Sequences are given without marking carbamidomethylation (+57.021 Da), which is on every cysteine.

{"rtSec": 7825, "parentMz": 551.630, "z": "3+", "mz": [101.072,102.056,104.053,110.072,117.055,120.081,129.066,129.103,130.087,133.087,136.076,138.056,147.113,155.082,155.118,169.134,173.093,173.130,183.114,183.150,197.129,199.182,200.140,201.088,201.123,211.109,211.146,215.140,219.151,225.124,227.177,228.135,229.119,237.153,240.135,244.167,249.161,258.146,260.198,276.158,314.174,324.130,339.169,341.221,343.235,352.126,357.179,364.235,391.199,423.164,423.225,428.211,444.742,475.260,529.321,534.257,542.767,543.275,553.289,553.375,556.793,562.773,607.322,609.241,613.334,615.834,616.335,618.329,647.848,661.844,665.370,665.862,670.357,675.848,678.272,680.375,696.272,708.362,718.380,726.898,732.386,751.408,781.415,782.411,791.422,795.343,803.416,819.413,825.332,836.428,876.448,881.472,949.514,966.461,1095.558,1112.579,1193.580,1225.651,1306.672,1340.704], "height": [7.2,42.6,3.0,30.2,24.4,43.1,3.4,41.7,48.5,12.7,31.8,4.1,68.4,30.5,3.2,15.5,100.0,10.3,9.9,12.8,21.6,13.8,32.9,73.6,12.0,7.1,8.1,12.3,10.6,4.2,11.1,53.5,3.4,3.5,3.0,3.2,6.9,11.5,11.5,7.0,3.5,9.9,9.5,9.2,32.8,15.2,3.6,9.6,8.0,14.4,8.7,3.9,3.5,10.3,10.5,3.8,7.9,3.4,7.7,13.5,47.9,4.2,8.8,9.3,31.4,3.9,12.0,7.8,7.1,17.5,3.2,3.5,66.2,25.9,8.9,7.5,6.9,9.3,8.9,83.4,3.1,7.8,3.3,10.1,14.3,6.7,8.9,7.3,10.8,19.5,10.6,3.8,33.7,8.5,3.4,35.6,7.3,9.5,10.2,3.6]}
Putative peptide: AEINLYLQREFEK, probability 99%
Explained intensity: 62% | Source protein: Peptidyl-prolyl cis-trans isomerase FKBP7 (FKBP7, Q9Y680) | Position in protein: 168-180 | Stretches of unproven order: Q8-E10
Ions assigned: y1 147.11, y2 276.16, y3 423.23, y6 836.43, y7 949.51, y7++ 475.26, y8 1112.58, y8++ 556.79, y9 1225.65, y9++ 613.33, y10++ 670.36, y11++ 726.90, y12++ 791.42, b2 201.09, b3 314.17, b4 428.21, b10++ 615.83, y1-H2O 129.10, y1-NH3 130.09, y2-H2O 258.15, y4-H2O 534.26, y8-NH3 1095.56, y10-NH3++ 661.84, y11-NH3++ 718.38, y12-H2O++ 782.41, b10-NH3++ 607.32, a2 173.09, IN-CO internal 200.14, IN internal 228.14, EIN-H2O internal 339.17, INL internal 341.22, EIN internal 357.18, NLY internal 391.20, Imm-Q 101.07, Imm-E 102.06, Imm-F 120.08, Imm-Y 136.08

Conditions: Sample: Homo sapiens. Sample conditions: method: Q Exactive, LC-MS/MS. Proteins were proteolysed with trypsin. Precursor fragmentation: HCD.